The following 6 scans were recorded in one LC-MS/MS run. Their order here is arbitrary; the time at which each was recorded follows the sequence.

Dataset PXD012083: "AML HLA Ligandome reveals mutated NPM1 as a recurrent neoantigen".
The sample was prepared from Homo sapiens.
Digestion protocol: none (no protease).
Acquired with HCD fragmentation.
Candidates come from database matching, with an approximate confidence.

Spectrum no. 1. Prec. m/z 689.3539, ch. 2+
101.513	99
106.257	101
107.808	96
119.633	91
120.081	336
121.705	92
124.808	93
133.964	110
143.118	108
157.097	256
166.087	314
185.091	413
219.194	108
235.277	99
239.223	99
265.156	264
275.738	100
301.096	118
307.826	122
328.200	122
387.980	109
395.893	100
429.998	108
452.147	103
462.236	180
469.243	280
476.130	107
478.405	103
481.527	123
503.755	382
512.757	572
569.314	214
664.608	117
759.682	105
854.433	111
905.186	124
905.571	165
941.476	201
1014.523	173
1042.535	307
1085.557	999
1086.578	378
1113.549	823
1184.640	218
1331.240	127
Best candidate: SPVERPSTSTAVF
Posterior probability: 99%
Next best: none close
Assigned peaks:
| m/z | ion |
|---|---|
| 120.081 | imm(F) |
| 157.097 | a2 |
| 166.087 | y1 |
| 185.091 | b2 |
| 265.156 | y2 |
| 462.236 | b9-18^2 |
| 512.757 | b10-18^2 |
| 569.314 | b5 |
| 854.433 | b8 |
| 941.476 | b9 |
| 1014.523 | a10 |
| 1042.535 | b10 |
| 1085.557 | a11 |
| 1113.549 | b11 |
RT (min): 79.3

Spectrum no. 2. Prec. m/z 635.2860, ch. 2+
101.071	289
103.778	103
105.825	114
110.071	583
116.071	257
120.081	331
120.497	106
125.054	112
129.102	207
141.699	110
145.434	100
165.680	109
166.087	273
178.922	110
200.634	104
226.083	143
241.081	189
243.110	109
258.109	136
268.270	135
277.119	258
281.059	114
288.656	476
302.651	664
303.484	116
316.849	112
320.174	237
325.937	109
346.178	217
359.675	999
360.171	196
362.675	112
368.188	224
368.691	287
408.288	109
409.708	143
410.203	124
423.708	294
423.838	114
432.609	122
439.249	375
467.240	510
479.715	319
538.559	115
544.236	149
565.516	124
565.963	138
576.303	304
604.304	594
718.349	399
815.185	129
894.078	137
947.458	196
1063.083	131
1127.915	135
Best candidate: RYFHNQEEF
Posterior probability: 99%
Next best: none close
Assigned peaks:
| m/z | ion |
|---|---|
| 101.071 | imm(Q) |
| 110.071 | imm(H) |
| 120.081 | imm(F) |
| 166.087 | y1 |
| 243.110 | int NQ |
| 258.109 | int QE |
| 277.119 | y2-18 |
| 302.651 | b4^2 |
| 320.174 | b2 |
| 359.675 | b5^2 |
| 423.708 | b6^2 |
| 439.249 | a3 |
| 467.240 | b3 |
| 479.715 | b7-17^2 |
| 544.236 | b8-17^2 |
| 576.303 | a4 |
| 604.304 | b4 |
| 718.349 | b5 |
RT (min): 63.1

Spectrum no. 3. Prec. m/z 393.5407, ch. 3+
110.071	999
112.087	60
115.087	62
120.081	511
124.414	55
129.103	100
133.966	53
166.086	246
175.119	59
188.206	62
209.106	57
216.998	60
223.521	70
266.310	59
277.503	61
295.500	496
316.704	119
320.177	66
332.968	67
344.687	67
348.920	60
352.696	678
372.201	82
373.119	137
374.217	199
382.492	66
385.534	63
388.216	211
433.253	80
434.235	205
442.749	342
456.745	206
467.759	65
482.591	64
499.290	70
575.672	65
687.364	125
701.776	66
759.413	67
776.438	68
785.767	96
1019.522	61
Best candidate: RYIRDAHTF
Posterior probability: 99%
Next best: none close
Assigned peaks:
| m/z | ion |
|---|---|
| 110.071 | imm(H) |
| 112.087 | imm(R-17) |
| 120.081 | imm(F) |
| 166.086 | y1 |
| 320.177 | b2 |
| 352.696 | b5^2 |
| 388.216 | b6^2 |
| 433.253 | b3 |
| 456.745 | b7^2 |
| 687.364 | b5-17 |
RT (min): 43.9

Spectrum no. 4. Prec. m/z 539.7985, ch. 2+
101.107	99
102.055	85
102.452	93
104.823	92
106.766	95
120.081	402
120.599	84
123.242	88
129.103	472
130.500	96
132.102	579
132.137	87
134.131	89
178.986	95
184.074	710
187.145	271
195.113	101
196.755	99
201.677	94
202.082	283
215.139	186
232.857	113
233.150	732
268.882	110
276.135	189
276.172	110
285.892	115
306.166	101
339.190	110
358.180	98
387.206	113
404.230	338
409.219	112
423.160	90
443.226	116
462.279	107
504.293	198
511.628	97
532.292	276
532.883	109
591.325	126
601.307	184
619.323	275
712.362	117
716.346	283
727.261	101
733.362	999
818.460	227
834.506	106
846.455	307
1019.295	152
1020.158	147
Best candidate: KFQGASNLTL
Posterior probability: 99%
Next best: none close
Assigned peaks:
| m/z | ion |
|---|---|
| 101.107 | a1 |
| 120.081 | imm(F) |
| 132.102 | y1 |
| 184.074 | int SN-18 |
| 202.082 | int SN |
| 215.139 | y2-18 |
| 233.150 | y2 |
| 276.135 | int FQ |
| 276.172 | b2 |
| 358.180 | b7-18^2 |
| 387.206 | b3-17 |
| 404.230 | b3 |
| 504.293 | a5 |
| 532.292 | b5 |
| 591.325 | a6 |
| 601.307 | b6-18 |
| 619.323 | b6 |
| 716.346 | b7-17 |
| 733.362 | b7 |
| 818.460 | a8 |
| 846.455 | b8 |
RT (min): 89.6

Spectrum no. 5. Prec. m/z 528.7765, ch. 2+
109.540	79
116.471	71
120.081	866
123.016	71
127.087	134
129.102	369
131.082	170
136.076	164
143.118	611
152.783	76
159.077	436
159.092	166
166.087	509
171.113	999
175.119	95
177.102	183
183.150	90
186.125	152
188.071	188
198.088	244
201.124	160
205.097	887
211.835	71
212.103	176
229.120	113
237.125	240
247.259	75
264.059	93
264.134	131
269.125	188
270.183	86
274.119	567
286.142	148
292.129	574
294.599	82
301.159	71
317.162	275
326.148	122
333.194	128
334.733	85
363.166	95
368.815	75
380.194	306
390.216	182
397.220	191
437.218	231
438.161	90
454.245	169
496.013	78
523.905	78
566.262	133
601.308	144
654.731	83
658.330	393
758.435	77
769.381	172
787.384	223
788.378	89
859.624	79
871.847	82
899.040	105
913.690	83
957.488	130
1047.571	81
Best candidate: VAVEGPNGKW
Posterior probability: 99%
Next best: none close
Assigned peaks:
| m/z | ion |
|---|---|
| 143.118 | a2 |
| 159.092 | imm(W) |
| 171.113 | b2 |
| 205.097 | y1 |
| 269.125 | int GPN |
| 270.183 | b3 |
| 286.142 | int VEG |
| 301.159 | y5^2 |
| 326.148 | int GPNG |
| 333.194 | y2 |
| 390.216 | y3 |
| 397.220 | int PNGK |
| 601.308 | y5 |
| 658.330 | y6 |
| 787.384 | y7 |
| 957.488 | y9 |
RT (min): 74.3

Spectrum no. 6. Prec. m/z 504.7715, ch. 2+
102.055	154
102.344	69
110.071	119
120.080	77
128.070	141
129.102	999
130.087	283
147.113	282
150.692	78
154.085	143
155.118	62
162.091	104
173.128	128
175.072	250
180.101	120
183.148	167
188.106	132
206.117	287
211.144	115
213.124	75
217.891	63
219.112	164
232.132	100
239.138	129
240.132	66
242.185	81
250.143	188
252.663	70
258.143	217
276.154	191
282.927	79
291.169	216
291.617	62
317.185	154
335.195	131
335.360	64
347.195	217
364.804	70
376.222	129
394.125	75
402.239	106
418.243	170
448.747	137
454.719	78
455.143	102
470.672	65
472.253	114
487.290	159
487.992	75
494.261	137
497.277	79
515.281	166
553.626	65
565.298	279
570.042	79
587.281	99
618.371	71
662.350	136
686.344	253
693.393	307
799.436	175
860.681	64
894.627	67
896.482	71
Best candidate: DSIKAFAEK
Posterior probability: 99%
Next best: none close
Assigned peaks:
| m/z | ion |
|---|---|
| 102.055 | imm(E) |
| 120.080 | imm(F) |
| 129.102 | y1-18 |
| 130.087 | y1-17 |
| 147.113 | y1 |
| 175.072 | a2 |
| 258.143 | b5^2 |
| 276.154 | y2 |
| 347.195 | y3 |
| 418.243 | int KAFA |
| 487.290 | a5 |
| 494.261 | y4 |
| 497.277 | b5-18 |
| 515.281 | b5 |
| 565.298 | y5 |
| 662.350 | b6 |
| 693.393 | y6 |
RT (min): 49.0